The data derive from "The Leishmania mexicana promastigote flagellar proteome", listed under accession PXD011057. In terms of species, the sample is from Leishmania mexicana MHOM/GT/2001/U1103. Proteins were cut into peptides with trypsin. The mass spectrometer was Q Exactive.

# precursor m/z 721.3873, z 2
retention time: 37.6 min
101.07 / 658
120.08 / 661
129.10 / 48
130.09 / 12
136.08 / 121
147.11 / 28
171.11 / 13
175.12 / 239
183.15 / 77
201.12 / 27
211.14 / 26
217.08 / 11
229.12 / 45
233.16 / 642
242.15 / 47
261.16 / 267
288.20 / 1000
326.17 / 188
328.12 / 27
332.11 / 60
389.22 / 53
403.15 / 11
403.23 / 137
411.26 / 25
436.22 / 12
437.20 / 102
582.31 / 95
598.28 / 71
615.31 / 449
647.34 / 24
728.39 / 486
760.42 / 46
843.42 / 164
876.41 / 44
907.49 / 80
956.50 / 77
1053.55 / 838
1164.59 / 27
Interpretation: FLQPLDIPDDIR
Estimated confidence: high
Elemental formula: C66H104N16O20; Explained intensity: 92%; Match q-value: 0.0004; Protein's organism: Leishmania mexicana; Measured neutral mass: 1440.760 Da
Ions assigned:
imm Q	101.07
imm F	120.08
y1+	175.12
int. PL-CO	183.15
int. LD-CO	201.12
int. PL	211.14
int. LD	229.12
a2+	233.16
int. LQ	242.15
b2+	261.16
y2+	288.20
int. PLD	326.17
int. PDD	328.12
b3+	389.22
y3+	403.23
y10-H2O++	582.31
y5-NH3+	598.28
y5+	615.31
y6+	728.39
y7+	843.42
b8-NH3+	907.49
y8+	956.50
y9+	1053.55
y10-NH3+	1164.59